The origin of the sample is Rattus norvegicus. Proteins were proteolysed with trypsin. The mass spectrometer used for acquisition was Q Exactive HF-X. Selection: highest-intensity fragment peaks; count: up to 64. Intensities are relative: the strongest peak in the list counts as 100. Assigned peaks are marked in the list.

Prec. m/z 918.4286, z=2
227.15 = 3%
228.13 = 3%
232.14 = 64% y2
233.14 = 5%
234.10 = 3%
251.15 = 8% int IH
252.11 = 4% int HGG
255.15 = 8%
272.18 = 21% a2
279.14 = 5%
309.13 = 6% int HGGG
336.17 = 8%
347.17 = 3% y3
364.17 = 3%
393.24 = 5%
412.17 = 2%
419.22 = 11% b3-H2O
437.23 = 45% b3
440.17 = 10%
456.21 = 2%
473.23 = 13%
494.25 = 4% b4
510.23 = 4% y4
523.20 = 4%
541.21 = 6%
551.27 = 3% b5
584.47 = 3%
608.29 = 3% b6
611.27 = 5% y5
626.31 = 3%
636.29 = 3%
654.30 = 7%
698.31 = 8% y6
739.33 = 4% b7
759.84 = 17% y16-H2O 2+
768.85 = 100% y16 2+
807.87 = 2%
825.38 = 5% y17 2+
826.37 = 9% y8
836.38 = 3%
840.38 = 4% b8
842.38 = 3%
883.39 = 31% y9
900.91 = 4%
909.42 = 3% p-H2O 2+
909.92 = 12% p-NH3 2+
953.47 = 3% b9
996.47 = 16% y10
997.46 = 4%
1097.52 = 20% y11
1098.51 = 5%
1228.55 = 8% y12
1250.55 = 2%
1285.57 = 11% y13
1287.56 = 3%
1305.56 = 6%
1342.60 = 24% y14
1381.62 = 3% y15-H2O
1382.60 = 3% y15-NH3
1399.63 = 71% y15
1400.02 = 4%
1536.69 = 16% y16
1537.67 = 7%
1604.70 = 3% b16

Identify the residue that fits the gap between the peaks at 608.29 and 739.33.
Peak-to-peak difference 131.04; matches methionine (M), residue mass 131.04.

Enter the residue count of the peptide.
Number of residues: 18.

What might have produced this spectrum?
WIHGGGMTLGGASTYDGR (0.99)

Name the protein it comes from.
Liver carboxylesterase 1F (Ces1f, Q64573), residues 138 to 155.

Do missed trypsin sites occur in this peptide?
Missed sites: 0.

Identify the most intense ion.
The annotation at m/z 768.85 is y16 2+, which stands for the last 16 residues (HGGGMTLGGASTYDGR), charge 2+.

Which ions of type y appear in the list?
y2, y3, y4, y5, y6, y8, y9, y10, y11, y12, y13, y14, y15, y16 and y17.